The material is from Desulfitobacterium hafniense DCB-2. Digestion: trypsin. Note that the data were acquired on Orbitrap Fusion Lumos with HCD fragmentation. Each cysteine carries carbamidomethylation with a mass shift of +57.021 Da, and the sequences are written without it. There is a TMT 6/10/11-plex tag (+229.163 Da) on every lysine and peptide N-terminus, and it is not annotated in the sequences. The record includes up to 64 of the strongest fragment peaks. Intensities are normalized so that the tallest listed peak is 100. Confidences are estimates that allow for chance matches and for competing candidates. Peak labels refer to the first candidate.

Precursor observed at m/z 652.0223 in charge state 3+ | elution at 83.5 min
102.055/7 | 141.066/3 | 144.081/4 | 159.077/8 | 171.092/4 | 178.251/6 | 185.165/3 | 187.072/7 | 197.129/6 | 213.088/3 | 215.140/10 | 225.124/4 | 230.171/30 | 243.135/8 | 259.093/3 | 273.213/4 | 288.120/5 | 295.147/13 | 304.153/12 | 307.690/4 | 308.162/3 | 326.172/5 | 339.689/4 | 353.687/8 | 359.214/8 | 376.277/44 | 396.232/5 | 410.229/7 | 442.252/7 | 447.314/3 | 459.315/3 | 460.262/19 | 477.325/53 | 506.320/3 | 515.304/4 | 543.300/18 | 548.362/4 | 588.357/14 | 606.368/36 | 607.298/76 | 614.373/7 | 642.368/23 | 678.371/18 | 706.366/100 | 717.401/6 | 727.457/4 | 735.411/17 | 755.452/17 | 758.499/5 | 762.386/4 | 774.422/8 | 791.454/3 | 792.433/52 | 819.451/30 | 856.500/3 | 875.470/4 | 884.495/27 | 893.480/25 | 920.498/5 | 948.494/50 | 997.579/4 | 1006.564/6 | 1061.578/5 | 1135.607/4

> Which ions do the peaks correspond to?
706.366 -> b4, 607.298 -> b3, 477.325 -> y2, 792.433 -> y5, 948.494 -> b6, 376.277 -> y1, 606.368 -> y3, 819.451 -> b5, 230.171 -> tag ion, 884.495 -> b6-CH4SO, 893.480 -> y6, 642.368 -> b4-CH4SO, 460.262 -> b2, 678.371 -> a4, 543.300 -> b3-CH4SO, 735.411 -> y4, 755.452 -> b5-CH4SO, 588.357 -> y3-H2O, 215.140 -> LT internal, 159.077 -> TG internal, 243.135 -> IE internal, 359.214 -> b1, 774.422 -> y5-H2O, 102.055 -> immonium E, 187.072 -> GE internal, 442.252 -> b2-H2O, 197.129 -> LT-H2O internal, 1006.564 -> y7, 717.401 -> y4-H2O, 1061.578 -> b7, 288.120 -> TGE internal, 920.498 -> a6, 997.579 -> b7-CH4SO, 875.470 -> y6-H2O, 225.124 -> IE-H2O internal, 1135.607 -> y8, 141.066 -> TG-H2O internal, 459.315 -> y2-H2O, 791.454 -> a5, 259.093 -> EE internal

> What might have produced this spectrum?
1. ETM[+15.9949]VIELTGEETK (confidence 99%)

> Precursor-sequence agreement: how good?
A theoretical m/z of 652.0200 puts the error at +3.5 ppm.

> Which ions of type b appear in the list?
b1, b2, b3, b4, b5, b6 and b7.

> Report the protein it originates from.
Acetolactate synthase small subunit (Dhaf_3616, B8FQU6), residues 118 to 130.